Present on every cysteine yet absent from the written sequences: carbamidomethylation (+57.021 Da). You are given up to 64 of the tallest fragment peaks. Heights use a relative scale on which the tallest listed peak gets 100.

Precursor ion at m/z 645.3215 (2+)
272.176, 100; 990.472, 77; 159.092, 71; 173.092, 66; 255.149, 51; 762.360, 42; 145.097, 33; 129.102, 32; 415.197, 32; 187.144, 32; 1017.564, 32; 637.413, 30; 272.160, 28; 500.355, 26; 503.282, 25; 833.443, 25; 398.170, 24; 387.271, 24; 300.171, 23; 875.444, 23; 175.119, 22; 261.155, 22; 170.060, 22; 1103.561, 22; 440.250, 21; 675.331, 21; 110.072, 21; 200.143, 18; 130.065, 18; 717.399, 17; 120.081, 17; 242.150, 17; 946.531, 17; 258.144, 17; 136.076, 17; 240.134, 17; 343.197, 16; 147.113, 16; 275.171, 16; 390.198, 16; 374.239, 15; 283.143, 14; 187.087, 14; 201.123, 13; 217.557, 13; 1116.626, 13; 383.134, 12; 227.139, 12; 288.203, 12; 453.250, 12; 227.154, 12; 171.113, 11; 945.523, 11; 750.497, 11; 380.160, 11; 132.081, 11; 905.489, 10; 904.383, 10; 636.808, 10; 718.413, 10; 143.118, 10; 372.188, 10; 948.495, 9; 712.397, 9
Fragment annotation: y1 +K 147.113; y2 +N 261.155; y3 +L 374.239; y4 +E 503.282; y6 +GD 675.331; y7 +S 762.360; y8 +L 875.444; y9 +D 990.472; y10 +L 1103.561; b2 +WL 300.171; b3 +D 415.197; y1-H2O 129.102; a2 272.176; precursor-NH3 2+ 636.808; internal-LSG-H2O 240.134; internal-LSG 258.144; imm. W 159.092
Likeliest peptide: WLDLSGDELNK [99%]
Elemental formula: C57H88N14O20 | Monoisotopic mass: 1288.6299 Da | Precursor mass error: -1.1 ppm | Matched intensity: 39% | Stretches of unproven order: G6-D7

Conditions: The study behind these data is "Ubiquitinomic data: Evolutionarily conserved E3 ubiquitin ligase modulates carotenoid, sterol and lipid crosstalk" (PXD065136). This one is from Phaffia rhodozyma. Enzyme used for proteolysis: trypsin. The fragmentation method was HCD, and the measurements were made on Q Exactive HF-X.